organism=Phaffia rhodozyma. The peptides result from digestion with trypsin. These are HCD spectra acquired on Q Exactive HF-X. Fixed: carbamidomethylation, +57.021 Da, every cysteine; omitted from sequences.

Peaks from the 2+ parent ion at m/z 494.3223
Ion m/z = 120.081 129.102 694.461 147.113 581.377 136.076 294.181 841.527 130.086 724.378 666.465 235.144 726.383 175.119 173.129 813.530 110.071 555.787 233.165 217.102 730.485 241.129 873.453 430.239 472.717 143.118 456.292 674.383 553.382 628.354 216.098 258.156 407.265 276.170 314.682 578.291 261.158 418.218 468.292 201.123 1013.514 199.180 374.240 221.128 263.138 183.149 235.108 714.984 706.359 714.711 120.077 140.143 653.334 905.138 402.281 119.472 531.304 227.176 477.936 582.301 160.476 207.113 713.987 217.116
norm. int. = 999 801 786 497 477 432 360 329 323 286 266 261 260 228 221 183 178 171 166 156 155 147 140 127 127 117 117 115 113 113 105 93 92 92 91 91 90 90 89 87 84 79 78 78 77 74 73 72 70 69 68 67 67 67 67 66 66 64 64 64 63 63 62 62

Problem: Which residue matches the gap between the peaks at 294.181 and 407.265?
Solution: The step is 113.084; leucine or isoleucine (L/I) has residue mass 113.084 and matches it.

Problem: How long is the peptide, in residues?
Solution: The peptide has 8 residues.

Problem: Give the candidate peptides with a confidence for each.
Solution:
  TRPILLFK: confident

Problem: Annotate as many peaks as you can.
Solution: immonium F at 120.08; y1-18 at 129.10; y1-17 at 130.09; y1 at 147.11; b2-17 at 241.13; b2 at 258.16; y2-18 at 276.17; y2 at 294.18; y3 at 407.27; b4 at 468.29; a5 at 553.38; b5 at 581.38; a6 at 666.47; b6 at 694.46; y6 at 730.49; a7 at 813.53; b7 at 841.53